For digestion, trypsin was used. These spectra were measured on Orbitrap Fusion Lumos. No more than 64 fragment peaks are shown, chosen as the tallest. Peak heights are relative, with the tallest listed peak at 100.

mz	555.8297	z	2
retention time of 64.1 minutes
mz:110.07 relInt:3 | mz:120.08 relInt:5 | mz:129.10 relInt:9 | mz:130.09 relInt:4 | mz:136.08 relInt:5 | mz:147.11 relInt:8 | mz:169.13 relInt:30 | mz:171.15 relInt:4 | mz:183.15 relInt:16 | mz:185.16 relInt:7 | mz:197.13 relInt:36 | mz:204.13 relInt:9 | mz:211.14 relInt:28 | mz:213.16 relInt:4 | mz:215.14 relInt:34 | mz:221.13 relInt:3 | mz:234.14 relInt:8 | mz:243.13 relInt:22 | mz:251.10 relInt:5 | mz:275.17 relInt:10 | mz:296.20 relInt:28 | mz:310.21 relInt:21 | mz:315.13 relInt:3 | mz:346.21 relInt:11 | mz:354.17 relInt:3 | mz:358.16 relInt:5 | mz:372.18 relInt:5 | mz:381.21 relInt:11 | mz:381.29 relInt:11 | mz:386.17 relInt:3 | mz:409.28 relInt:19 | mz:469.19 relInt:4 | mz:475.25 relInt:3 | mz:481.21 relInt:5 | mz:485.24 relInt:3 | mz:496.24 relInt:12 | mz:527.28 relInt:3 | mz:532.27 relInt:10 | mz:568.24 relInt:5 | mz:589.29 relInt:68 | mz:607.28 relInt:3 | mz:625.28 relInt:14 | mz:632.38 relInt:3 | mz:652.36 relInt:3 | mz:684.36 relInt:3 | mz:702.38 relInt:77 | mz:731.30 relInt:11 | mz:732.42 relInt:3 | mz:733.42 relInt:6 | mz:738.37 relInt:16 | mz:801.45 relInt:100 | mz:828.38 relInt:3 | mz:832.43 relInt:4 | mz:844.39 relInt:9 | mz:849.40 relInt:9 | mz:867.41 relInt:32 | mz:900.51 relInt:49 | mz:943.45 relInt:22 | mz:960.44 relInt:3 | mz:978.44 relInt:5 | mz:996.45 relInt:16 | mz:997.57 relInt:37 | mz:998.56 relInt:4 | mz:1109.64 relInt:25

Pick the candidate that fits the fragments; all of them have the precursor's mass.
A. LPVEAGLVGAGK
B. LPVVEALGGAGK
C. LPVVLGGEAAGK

The peptide is LPVVLGGEAAGK (C).

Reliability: 0.99
Explained peaks:
* 129.10 = y1-H2O
* 130.09 = y1-NH3
* 147.11 = y1
* 169.13 = internal-PV-CO
* 183.15 = a2
* 185.16 = internal-VL-CO
* 197.13 = internal-PV
* 204.13 = y2
* 211.14 = b2
* 213.16 = internal-VL
* 275.17 = y3
* 296.20 = internal-PVV
* 310.21 = b3
* 315.13 = internal-GGEA
* 346.21 = y4
* 381.29 = a4
* 409.28 = b4
* 475.25 = y5
* 532.27 = y6
* 589.29 = y7
* 702.38 = y8
* 801.45 = y9
* 900.51 = y10
* 997.57 = y11